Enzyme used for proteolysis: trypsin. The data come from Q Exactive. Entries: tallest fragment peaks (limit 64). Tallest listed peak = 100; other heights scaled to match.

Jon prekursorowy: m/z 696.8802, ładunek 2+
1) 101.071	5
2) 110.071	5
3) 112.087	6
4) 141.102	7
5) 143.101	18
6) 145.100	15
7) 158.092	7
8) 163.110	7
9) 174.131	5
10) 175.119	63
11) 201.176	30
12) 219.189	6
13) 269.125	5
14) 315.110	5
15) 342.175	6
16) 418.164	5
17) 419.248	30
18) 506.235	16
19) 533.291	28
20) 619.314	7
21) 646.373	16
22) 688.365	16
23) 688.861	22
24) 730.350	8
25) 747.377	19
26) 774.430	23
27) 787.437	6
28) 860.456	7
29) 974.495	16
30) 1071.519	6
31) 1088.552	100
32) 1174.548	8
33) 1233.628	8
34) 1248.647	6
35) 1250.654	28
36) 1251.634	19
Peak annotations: 175.119: y1 | 506.235: y4 | 619.314: y5 | 747.377: y6 | 860.456: y7 | 974.495: y8 | 419.248: b1 | 533.291: b2 | 646.373: b3 | 774.430: b4 | 158.092: y1-NH3 | 418.164: y3-NH3 | 730.350: y6-NH3 | 688.365: p-NH3++ | 101.071: imm. Q | 112.087: imm. R-NH3 | 688.861: p-NH3++ isotope
Top candidate: [iTRAQ8plex]-NNIQIAMER 0.99
Mods: an iTRAQ 8-plex tag on the N-terminus; Chemical formula: C51[13C]7H101N18[15N]O18S; Bond coverage: 6 of 8; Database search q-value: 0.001; Neutral mass: 1391.746 Da; Order not fixed by the main ion series: A6-E8